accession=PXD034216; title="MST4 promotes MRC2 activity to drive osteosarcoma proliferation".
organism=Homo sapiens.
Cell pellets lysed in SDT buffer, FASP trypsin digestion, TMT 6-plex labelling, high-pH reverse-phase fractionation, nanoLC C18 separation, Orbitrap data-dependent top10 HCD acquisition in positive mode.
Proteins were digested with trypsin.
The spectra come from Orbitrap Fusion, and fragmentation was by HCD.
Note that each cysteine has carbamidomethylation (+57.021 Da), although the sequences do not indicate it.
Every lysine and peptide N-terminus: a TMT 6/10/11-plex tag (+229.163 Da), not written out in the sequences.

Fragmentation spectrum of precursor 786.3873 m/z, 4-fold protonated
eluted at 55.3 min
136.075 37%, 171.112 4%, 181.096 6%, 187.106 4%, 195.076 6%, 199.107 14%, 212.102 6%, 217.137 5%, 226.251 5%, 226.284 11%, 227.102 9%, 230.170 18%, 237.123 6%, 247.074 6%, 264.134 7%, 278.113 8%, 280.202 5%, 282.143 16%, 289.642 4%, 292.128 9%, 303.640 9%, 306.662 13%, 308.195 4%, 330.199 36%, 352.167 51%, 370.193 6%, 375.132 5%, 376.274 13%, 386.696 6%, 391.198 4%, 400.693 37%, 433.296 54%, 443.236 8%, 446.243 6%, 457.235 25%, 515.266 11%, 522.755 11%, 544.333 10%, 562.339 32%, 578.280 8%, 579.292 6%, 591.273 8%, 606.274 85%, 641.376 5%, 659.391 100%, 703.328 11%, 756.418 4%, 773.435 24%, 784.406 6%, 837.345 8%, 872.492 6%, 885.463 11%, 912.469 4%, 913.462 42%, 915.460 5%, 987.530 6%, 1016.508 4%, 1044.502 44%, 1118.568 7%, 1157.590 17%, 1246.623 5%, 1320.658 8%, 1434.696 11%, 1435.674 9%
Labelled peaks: 376.274 y1 | 433.296 y2 | 562.339 y3 | 659.391 y4 | 330.199 y4^2 | 773.435 y5 | 872.492 y6 | 987.530 y7 | 1118.568 y8 | 1246.623 y9 | 446.243 b2 | 606.274 b3 | 703.328 b4 | 913.462 b6 | 1044.502 b7 | 1157.590 b8 | 1320.658 b9 | 1434.696 b10 | 544.333 y3-H2O | 641.376 y4-H2O | 578.280 a3 | 885.463 a6 | 1016.508 a7 | 171.112 int(PT-CO) | 181.096 int(PT-H2O) | 199.107 int(PT) | 212.102 int(NP) | 227.102 int(PE) | 247.074 int(MD) | 264.134 int(YQ-CO) | 278.113 int(YN) | 292.128 int(YQ) | 308.195 int(PPL) | 375.132 int(QMD) | 391.198 int(LYN) | 591.273 int(PTTYQ) | 136.075 immonium Y | 230.170 cleaved tag
What it could be:
#1 DTCPPLMLYNPTTYQMDVNPEGK [confident]
Modifications: only the fixed ones | Elemental formula: C132[13C]8H218N30[15N]2O43S3 | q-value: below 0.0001 | From protein: Epidermal growth factor receptor (EGFR, P00533) | Precursor neutral mass: 3141.520 Da | Order not shown by the fragments: D1-T2, P5-L6, P11-Y14